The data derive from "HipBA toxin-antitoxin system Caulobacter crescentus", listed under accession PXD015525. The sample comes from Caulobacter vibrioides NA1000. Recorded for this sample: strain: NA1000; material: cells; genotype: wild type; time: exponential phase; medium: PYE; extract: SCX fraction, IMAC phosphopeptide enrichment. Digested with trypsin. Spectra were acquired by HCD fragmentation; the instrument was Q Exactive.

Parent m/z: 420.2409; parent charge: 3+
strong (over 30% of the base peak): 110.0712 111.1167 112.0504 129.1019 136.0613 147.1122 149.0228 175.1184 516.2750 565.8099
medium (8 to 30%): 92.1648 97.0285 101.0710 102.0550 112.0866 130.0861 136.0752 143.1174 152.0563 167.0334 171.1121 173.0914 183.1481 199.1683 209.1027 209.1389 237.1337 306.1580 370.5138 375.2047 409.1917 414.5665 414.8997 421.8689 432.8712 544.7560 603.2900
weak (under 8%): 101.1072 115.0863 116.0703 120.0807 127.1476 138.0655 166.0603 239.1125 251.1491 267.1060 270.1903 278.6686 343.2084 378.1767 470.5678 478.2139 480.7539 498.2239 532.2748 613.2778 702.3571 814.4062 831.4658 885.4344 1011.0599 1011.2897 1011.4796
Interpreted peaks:
101.0710: imm(Q)
101.1072: a1
102.0550: imm(E)
112.0866: imm(R-NH3)
129.1019: y1-H2O
130.0861: y1-NH3
147.1122: y1
414.5665: parent-NH3(3+)
414.8997: parent-NH3(3+) 13C
480.7539: y8(2+)
516.2750: y9(2+)
565.8099: y10(2+)
831.4658: y7
Assignment: KVAESIREQAK
Certainty: very strong, 98%
PTMs: none; Formula: C53H95N17O18; Calculated mass: 1257.7041 Da; Bonds covered: 5 of 10; From protein: Transcription termination/antitermination protein NusG (nusG, A0A0H3CCY8); Position in protein: 25-35; Neutral mass: 1257.701 Da; Stretches of unproven order: S5-A10